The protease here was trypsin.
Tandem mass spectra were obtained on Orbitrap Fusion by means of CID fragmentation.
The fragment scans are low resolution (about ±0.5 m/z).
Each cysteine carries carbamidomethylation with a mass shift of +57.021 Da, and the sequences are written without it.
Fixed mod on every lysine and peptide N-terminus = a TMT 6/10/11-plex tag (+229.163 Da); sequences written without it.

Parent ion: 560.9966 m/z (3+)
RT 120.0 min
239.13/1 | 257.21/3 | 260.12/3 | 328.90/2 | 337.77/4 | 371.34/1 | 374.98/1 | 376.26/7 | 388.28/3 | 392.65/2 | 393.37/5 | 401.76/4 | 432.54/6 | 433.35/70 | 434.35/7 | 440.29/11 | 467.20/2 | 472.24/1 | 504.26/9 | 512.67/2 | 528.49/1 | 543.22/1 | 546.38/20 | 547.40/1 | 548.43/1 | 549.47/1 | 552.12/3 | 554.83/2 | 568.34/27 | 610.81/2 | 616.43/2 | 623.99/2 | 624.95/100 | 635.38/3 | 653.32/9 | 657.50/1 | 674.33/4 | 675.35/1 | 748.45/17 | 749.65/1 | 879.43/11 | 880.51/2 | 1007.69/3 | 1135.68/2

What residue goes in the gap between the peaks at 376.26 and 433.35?
Difference 57.09, in line with glycine (G) (residue mass 57.02).

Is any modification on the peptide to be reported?
No modifications to list.

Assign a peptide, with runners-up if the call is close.
EIYLMQQLGK, 99%

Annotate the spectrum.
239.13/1 [?] | 257.21/3 [?] | 260.12/3 [?] | 328.90/2 [?] | 337.77/4 [y4^2] | 371.34/1 [?] | 374.98/1 [?] | 376.26/7 [y1] | 388.28/3 [?] | 392.65/2 [?] | 393.37/5 [?] | 401.76/4 [y5^2] | 432.54/6 [?] | 433.35/70 [y2] | 434.35/7 [y2+i] | 440.29/11 [b5^2] | 467.20/2 [?] | 472.24/1 [?] | 504.26/9 [b6^2] | 512.67/2 [?] | 528.49/1 [?] | 543.22/1 [?] | 546.38/20 [y3] | 547.40/1 [y3+i] | 548.43/1 [?] | 549.47/1 [?] | 552.12/3 [?] | 554.83/2 [?] | 568.34/27 [b7^2] | 610.81/2 [?] | 616.43/2 [?] | 623.99/2 [?] | 624.95/100 [b8^2] | 635.38/3 [b3] | 653.32/9 [b9^2] | 657.50/1 [?] | 674.33/4 [y4] | 675.35/1 [y4+i] | 748.45/17 [b4] | 749.65/1 [?] | 879.43/11 [b5] | 880.51/2 [b5+i] | 1007.69/3 [b6] | 1135.68/2 [b7]

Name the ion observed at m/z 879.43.
The ion at m/z 879.43 is b5, corresponding to the first 5 residues (EIYLM), charge 1+.

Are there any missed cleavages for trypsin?
None.

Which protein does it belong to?
MAP/microtubule affinity-regulating kinase 3 (PAPYR_3677, A0ABQ8UQG4), residues 50 to 59.